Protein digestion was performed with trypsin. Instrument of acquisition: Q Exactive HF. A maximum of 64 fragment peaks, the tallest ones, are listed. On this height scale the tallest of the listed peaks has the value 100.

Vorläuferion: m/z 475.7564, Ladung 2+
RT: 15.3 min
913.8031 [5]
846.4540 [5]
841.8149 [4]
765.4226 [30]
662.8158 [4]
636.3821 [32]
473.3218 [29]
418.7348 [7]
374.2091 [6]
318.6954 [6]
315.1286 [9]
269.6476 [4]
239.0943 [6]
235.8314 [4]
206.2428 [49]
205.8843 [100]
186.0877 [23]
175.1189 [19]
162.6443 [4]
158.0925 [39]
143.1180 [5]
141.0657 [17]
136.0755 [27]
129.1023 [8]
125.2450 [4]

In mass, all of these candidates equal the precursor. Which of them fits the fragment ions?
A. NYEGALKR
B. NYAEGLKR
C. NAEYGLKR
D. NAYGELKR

Answer: C (NAEYGLKR). Series b and y, matched ions: 2 for A, 3 for B, 8 for C and 4 for D.

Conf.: 0.99
Ion assignments:
mz,ion
136.0755,immonium Y
158.0925,a2+
175.1189,y1+
186.0877,b2+
315.1286,b3+
318.6954,y5++
374.2091,y6-H2O++
418.7348,y7++
473.3218,y4+
636.3821,y5+
765.4226,y6+